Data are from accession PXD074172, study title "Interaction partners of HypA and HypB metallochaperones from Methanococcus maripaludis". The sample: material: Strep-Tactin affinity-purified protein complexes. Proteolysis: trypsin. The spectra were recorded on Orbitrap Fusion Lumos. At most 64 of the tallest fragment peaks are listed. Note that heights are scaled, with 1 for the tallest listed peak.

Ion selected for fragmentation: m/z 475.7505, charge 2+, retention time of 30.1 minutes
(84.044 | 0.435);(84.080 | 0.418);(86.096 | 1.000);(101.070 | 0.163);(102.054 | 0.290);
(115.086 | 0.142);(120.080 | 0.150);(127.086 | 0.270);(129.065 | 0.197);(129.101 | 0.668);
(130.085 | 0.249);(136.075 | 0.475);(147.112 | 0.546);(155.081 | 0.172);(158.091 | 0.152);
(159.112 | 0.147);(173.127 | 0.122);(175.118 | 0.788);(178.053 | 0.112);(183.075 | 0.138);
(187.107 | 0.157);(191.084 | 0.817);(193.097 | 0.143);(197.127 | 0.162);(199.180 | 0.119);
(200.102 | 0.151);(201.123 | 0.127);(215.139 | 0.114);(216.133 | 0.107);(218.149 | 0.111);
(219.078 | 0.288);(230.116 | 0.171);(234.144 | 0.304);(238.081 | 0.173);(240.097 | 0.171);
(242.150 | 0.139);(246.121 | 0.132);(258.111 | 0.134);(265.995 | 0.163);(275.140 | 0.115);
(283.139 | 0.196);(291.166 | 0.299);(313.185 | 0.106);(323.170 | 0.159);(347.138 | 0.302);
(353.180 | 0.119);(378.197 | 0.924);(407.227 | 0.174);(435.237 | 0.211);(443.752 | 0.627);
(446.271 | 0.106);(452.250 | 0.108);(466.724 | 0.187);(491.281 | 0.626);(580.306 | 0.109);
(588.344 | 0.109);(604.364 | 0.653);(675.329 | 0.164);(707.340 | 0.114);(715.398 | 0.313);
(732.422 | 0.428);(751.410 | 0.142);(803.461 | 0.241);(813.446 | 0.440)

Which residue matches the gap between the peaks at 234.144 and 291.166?
Spacing 57.022 -> glycine (G), residue mass 57.021.

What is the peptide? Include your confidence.
M[Oxidation]AQLLSGSK
Chance of being right: 99%
Alternatives: none

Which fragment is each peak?
* 147.112 = y1 +K
* 234.144 = y2 +S
* 291.166 = y3 +G
* 378.197 = y4 +S
* 491.281 = y5 +L
* 604.364 = y6 +L
* 732.422 = y7 +Q
* 803.461 = y8 +A
* 219.078 = b2 +M[Oxidation]A
* 347.138 = b3 +Q
* 129.101 = y1-H2O
* 130.085 = y1-NH3
* 216.133 = y2-H2O
* 715.398 = y7-NH3
* 155.081 = b2-CH4SO
* 283.139 = b3-CH4SO
* 191.084 = a2
* 443.752 = parent-CH4SO++
* 173.127 = int(LS-CO)
* 200.102 = int(AQ)
* 201.123 = int(LS)
* 242.150 = int(QL)
* 313.185 = int(AQL)
* 84.044 = imm Q-NH3
* 84.080 = imm K-NH3
* 86.096 = imm L/I
* 101.070 = imm Q

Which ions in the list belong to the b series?
b2 and b3.

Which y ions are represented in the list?
y1, y2, y3, y4, y5, y6, y7 and y8.